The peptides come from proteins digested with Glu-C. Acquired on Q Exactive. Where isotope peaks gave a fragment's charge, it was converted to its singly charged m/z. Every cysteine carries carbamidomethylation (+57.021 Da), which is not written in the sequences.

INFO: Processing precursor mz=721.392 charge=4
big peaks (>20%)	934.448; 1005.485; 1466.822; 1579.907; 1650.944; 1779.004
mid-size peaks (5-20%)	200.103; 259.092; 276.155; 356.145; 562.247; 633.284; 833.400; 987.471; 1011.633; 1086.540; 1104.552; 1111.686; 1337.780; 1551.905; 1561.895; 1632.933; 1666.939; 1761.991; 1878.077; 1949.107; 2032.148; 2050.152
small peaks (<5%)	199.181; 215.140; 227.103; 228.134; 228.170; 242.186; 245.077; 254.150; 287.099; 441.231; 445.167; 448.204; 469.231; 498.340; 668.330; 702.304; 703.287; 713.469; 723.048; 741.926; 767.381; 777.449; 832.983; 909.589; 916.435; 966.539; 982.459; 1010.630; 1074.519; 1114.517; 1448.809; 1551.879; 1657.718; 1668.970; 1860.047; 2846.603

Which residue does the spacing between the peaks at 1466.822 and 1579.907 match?
Peak-to-peak difference 113.085; matches leucine or isoleucine (L/I), residue mass 113.084.

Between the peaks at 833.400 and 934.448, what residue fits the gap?
With a residue mass of 101.048, threonine (T) matches the gap of 101.048.

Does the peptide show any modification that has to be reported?
No, nothing to report.

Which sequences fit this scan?
LKKQSKPVTTPEEIAQVATISANGDKE (prob. 0.99)

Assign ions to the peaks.
200.10 is int(AQ), 215.14 is int(TI), 227.10 is int(PE), 228.13 is int(QV), 242.19 is b2+, 259.09 is int(EE), 276.16 is y2+, 287.10 is int(NGD), 356.15 is int(PEE), 448.20 is y4+, 469.23 is int(PEEI), 498.34 is b4+, 562.25 is y5+, 633.28 is y6+, 668.33 is int(PEEIAQ), 702.30 is y7-H2O+, 703.29 is y7-NH3+, 713.47 is b6+, 833.40 is y8+, 909.59 is b8+, 916.44 is y9-H2O+, 934.45 is y9+, 966.54 is b18-NH3++, 1005.49 is y10+, 1010.63 is b9+, 1086.54 is y11-H2O+, 1104.55 is y11+, 1111.69 is b10+, 1337.78 is b12+, 1448.81 is b13-H2O+, 1466.82 is b13+, 1551.91 is a14+, 1561.90 is b14-H2O+, 1579.91 is b14+, 1632.93 is b15-H2O+, 1650.94 is b15+, 1779.00 is b16+, 1860.05 is b17-H2O+, 1878.08 is b17+, 1949.11 is b18+, 2032.15 is b19-H2O+, 2050.15 is b19+

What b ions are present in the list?
b2, b4, b6, b8, b9, b10, b12, b13, b14, b15, b16, b17, b18 and b19.